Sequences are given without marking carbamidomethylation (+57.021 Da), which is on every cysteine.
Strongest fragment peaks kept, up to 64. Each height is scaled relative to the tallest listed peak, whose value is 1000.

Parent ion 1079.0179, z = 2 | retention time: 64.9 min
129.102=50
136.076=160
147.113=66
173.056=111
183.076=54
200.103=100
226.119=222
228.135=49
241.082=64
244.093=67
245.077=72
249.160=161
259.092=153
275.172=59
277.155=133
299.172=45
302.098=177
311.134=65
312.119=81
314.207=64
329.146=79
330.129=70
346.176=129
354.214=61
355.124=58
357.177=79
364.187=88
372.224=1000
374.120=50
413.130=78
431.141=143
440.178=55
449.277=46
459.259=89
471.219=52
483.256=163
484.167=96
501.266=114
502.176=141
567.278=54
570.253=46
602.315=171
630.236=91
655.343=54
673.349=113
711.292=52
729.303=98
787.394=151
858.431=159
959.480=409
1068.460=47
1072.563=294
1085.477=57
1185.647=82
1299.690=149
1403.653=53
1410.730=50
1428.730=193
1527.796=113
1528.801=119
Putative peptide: GDEEAQVENLITANATEPQK (99%)
Error: -1.0 ppm
Explained intensity: 83%
Protein match: FXYD domain-containing ion transport regulator 6 (FXYD6, Q9H0Q3)
Residues: 73-92
Protein's organism: Homo sapiens
Order not fixed by the main ion series: G1-D2
Ion assignments: 372.224 y3 | 959.480 y9 | 1072.563 y10 | 226.119 int. PQ | 1428.730 y13 | 302.098 b3 | 602.315 y5 | 483.256 y4-H2O | 858.431 y8 | 259.092 int. EE | 787.394 y7 | 1299.690 y12 | 431.141 b4 | 502.176 b5 | 1528.801 y14 M+1 | 501.266 y4 | 1527.796 y14 | 673.349 y6 | 173.056 b2 | 200.103 int. AQ | 729.303 b7 | 484.167 b5-H2O | 630.236 b6 | 1185.647 y11 | 312.119 int. EEA-H2O | 329.146 int. EAQ | 357.177 int. QVE | 413.130 b4-H2O | 245.077 int. DE | 330.129 int. EEA | 244.093 int. EN | 147.113 y1 | 311.134 int. EAQ-H2O | 241.082 int. EE-H2O | 354.214 y3-H2O | 275.172 y2 | 1085.477 b10 | 655.343 y6-H2O | 711.292 b7-H2O | 471.219 int. QVEN | 374.120 int. DEE | 129.102 y1-H2O | 1410.730 y13-H2O | 228.135 int. QV | 299.172 int. AQV

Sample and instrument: The sample is from Homo sapiens. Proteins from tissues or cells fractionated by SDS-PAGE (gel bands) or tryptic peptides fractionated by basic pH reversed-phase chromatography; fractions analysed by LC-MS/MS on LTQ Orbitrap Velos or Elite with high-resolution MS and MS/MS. Experimental condition: clinical group: histologically normal; time: adult; material: frontal cortex; extract: basic reversed-phase peptide fractionation; method: basic reversed-phase fractionation, LTQ Orbitrap Elite; fraction: 21. Fragmentation: HCD.